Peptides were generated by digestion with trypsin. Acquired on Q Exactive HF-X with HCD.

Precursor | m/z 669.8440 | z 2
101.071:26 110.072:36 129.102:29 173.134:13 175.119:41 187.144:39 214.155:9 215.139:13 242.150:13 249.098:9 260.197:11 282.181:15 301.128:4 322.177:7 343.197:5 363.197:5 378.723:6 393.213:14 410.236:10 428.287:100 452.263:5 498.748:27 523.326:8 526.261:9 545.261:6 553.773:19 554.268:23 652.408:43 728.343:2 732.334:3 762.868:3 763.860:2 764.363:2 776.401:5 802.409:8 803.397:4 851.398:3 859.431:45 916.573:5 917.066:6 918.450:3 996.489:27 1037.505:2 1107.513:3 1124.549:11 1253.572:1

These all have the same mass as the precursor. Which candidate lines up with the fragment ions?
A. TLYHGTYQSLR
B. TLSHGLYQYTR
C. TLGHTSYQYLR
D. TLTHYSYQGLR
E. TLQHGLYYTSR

Option: E; peptide: TLQHGLYYTSR. In terms of matched b and y ions, the counts are 3 for A, 4 for B, 3 for C, 3 for D and 10 for E.

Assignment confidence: 0.99
Peaks accounted for: y7 859.431, y1 175.119, a2 187.144, imm H 110.072, y8 2+ 498.748, y8 996.489, imm Q 101.071, y9-NH3 2+ 554.268, y9-H2O 2+ 553.773, b2 215.139, internal LQ 242.150, y9 1124.549, y4 526.261, internal LQ-CO 214.155, y6 802.409, b3 343.197, y3 363.197, y9-NH3 1107.513